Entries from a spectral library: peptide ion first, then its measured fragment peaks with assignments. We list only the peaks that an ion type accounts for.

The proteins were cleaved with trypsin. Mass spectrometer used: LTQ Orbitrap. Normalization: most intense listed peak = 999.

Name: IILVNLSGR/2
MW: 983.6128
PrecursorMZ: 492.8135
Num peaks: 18
175.117 57 y_1
183.112 21 internal LS-H2O
185.166 73 internal LV-CO
199.180 488 a_2
201.124 34 internal LS
213.158 32 internal LV
227.175 316 b_2
232.139 30 y_2
319.171 60 y_3
327.203 55 internal LVN
340.257 49 b_3
432.249 51 y_4
529.272 42 y_5-NH3
546.299 302 y_5
645.365 360 y_6
741.421 24 y_7-NH3
758.450 999 y_7
871.544 110 y_8
Match confidence: confident

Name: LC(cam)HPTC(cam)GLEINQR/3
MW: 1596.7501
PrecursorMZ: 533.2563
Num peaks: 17
110.071 158 imm. H
133.043 79 imm. C(cam)
175.120 323 y_1
286.151 109 y_2-NH3
303.178 97 y_2
383.179 90 a_3
400.194 163 y_3-NH3
411.183 247 b_3
413.673 78 b_7++
417.219 460 y_3
530.305 795 y_4
641.347 239 y_5-H2O
642.323 88 y_5-NH3
659.343 999 y_5
826.327 479 b_7
939.421 142 b_8
989.482 124 y_8
Match confidence: confident

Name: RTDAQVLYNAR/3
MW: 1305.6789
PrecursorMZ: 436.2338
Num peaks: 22
136.076 252 imm. Y
158.092 70 y_1-NH3
175.119 297 y_1
186.089 42 internal NA
229.129 65 y_2-NH3
246.156 398 y_2
343.172 93 y_3-NH3
360.199 173 y_3
373.183 400 b_3
391.195 40 internal LYN
444.219 398 b_4
523.262 677 y_4
544.282 246 a_5
555.255 49 b_5-NH3
572.278 999 b_5
636.347 478 y_5
643.351 458 a_6
654.323 72 b_6-NH3
671.347 379 b_6
735.417 158 y_6
756.433 45 a_7
784.435 51 b_7
Match confidence: confident